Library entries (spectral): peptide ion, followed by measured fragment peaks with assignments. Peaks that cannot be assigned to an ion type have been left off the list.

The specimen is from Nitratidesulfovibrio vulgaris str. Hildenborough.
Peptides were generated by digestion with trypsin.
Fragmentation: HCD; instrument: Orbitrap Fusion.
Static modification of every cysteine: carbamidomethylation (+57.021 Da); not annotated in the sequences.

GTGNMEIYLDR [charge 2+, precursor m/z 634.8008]
104.053(79) = Imm-M
131.082(162) = a2
136.076(95) = Imm-Y
141.066(56) = b2-H2O
159.077(109) = b2
175.119(448) = y1
261.091(60) = int ME
273.119(72) = y2-NH3
290.147(111) = y2
403.232(256) = y3
566.296(853) = y4
572.214(65) = b6-H2O
679.380(891) = y5
790.411(81) = y6-H2O
808.424(999) = y6
939.464(455) = y7
1093.505(90) = y9-NH3
1110.526(340) = y9
Confidence in the match: 99%

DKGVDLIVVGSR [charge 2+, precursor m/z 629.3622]
175.120(42) = y1
226.120(282) = b2-H2O
227.103(37) = b2-NH3
244.130(137) = b2
272.125(22) = int GVD
283.141(58) = b3-H2O
284.125(19) = b3-NH3
285.194(14) = int KGV
301.152(85) = b3
319.174(96) = y3
372.226(105) = a4
382.210(29) = b4-H2O
385.209(23) = int GVDL
400.221(122) = b4
401.217(28) = y4-NH3
418.243(121) = y4
441.272(14) = int VDLI
497.238(14) = b5-H2O
515.248(81) = b5
517.311(270) = y5
563.336(22) = y11-NH3(2+)
571.851(137) = y11(2+)
610.321(12) = b6-H2O
620.357(77) = p-H2O(2+)
713.424(23) = a7
741.418(43) = b7
743.481(349) = y7
840.490(47) = b8
841.481(14) = y8-NH3
858.508(731) = y8
939.560(27) = b9
957.576(197) = y9
1014.598(999) = y10
Confidence in the match: 99%

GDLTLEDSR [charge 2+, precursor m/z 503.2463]
175.119(136) = y1
262.152(999) = y2
369.179(98) = b4-H2O
377.180(86) = y3
387.187(79) = b4
506.222(342) = y4
619.307(745) = y5
720.356(689) = y6
Confidence in the match: 99%

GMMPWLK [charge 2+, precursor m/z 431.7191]
104.053(945) = Imm-M
129.102(94) = y1-H2O
130.087(78) = y1-NH3
147.113(270) = y1
161.075(679) = a2
189.070(434) = b2
260.197(369) = y2
397.224(300) = int PWL
415.182(449) = int MPW
446.278(258) = y3
543.332(999) = y4
674.373(512) = y5
Confidence in the match: 99%